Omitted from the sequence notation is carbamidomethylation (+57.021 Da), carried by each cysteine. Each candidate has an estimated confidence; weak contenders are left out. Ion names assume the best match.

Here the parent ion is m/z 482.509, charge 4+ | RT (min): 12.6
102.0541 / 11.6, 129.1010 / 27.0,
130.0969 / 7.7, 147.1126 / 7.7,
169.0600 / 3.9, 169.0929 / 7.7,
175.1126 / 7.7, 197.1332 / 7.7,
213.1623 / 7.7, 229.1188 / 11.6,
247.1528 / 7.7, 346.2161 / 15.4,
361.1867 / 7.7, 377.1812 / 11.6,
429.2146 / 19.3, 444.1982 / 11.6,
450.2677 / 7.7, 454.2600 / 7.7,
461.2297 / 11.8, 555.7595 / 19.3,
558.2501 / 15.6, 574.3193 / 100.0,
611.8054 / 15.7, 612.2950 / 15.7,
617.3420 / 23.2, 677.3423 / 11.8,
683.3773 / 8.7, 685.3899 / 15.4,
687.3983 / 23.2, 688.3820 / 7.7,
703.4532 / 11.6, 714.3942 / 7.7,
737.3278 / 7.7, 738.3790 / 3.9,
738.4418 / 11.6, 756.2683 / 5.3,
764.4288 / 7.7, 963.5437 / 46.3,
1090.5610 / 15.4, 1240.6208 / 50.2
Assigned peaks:
m/z 147.1126: y1
m/z 461.2297: y4
m/z 574.3193: y5
m/z 687.3983: y6
m/z 685.3899: y12++
m/z 429.2146: b4
m/z 558.2501: b5
m/z 1240.6208: b11
m/z 677.3423: b12++
m/z 129.1010: y1-H2O
m/z 555.7595: b10-NH3++
m/z 611.8054: b11-H2O++
m/z 612.2950: b11-NH3++
m/z 229.1188: internal-LD
m/z 102.0541: Imm-E
Best match: KNEGESEKPQILLDAQK 90%
Modifications: none | Formula: C82H139N23O30 | Monoisotopic mass: 1926.0058 Da | Intensity explained: 57% | Cleavages seen: 6 of 16 | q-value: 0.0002 | Residues the ladder does not order: K1-G4, S6-I11, D14-Q16

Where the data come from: Protein cleavage by trypsin. The experiment used TripleTOF 6600+ as its mass spectrometer.